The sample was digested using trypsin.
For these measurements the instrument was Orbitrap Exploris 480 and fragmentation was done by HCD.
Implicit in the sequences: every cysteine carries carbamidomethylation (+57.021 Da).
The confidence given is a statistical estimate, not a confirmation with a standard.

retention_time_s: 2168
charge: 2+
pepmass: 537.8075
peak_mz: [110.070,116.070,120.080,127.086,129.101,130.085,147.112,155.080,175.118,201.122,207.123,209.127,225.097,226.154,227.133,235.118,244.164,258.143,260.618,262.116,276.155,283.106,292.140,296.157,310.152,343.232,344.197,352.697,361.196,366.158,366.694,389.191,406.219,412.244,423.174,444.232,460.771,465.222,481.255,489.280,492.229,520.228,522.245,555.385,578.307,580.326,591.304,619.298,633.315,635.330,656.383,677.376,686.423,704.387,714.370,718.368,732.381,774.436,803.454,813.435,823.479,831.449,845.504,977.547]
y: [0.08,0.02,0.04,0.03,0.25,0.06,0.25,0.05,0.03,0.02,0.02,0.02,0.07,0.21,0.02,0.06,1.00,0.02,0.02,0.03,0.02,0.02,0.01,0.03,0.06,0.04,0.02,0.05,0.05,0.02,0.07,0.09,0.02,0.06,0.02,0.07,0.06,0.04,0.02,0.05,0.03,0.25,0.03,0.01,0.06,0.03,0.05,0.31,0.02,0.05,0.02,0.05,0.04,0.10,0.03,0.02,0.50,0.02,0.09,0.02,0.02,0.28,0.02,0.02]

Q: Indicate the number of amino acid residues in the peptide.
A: Its length is 10 residues.

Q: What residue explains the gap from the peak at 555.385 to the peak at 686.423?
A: The interval measures 131.038 and matches methionine (M), residue mass 131.040.

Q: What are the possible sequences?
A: PGPHMVLVPK
Match probability: 99%

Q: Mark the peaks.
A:
mz,ion
147.112,y1
244.164,y2
343.232,y3
555.385,y5
686.423,y6
823.479,y7
412.244,y7²⁺
460.771,y8²⁺
977.547,y9
489.280,y9²⁺
155.080,b2
389.191,b4
520.228,b5
260.618,b5²⁺
619.298,b6
310.152,b6²⁺
732.381,b7
366.694,b7²⁺
831.449,b8
129.101,y1-H2O
130.085,y1-NH3
226.154,y2-H2O
714.370,b7-H2O
813.435,b8-H2O
127.086,a2
361.196,a4
591.304,a6
704.387,a7
803.454,a8
207.123,PH-CO internal
235.118,PH internal
292.140,GPH internal
344.197,MVL internal
366.158,PHM internal
465.222,PHMV internal
481.255,HMVL internal
578.307,PHMVL internal
677.376,PHMVLV internal
110.070,H immonium